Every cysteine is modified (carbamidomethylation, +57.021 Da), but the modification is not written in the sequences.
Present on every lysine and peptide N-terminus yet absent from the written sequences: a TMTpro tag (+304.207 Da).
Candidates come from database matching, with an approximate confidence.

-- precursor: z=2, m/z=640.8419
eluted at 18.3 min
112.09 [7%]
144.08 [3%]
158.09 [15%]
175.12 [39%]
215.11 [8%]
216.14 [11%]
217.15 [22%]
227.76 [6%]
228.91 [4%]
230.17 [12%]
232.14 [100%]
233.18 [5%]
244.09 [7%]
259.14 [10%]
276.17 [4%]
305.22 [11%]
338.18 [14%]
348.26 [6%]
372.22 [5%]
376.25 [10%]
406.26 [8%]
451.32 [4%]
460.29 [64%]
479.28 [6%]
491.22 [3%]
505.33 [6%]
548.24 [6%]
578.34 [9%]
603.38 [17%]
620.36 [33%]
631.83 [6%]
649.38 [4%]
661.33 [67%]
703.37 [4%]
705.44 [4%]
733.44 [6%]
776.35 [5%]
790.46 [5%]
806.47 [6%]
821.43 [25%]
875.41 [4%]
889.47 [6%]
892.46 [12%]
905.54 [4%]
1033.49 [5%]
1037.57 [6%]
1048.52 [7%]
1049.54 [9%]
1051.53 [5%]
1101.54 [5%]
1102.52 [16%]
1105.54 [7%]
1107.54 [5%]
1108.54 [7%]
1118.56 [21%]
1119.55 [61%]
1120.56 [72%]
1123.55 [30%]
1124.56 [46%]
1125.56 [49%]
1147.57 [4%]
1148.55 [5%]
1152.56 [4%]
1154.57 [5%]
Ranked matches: {"TVDLGSGDGR": "99%"}
Theoretical neutral mass: 1279.6693 Da
Mass error: -0.0 ppm
Explained intensity: 34%
Cleavages seen: 7 of 9
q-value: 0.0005
From protein: Adenine nucleotide translocase lysine N-methyltransferase (ANTKMT, Q9BQD7)
Neutral mass: 1279.669 Da
Order not shown by the fragments: S6-D8
Fragment ions:
175.12  y1
232.14  y2
491.22  y5
548.24  y6
661.33  y7
776.35  y8
875.41  y9
406.26  b1
505.33  b2
620.36  b3
733.44  b4
790.46  b5
1049.54  b8
158.09  y1-NH3
215.11  y2-NH3
631.83  p-H2O++
112.09  immonium R-NH3
305.22  intact tag

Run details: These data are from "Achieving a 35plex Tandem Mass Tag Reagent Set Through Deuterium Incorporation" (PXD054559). The sample material stems from Homo sapiens. Sample conditions: material: cells. enzyme=trypsin. Dissociation method: HCD.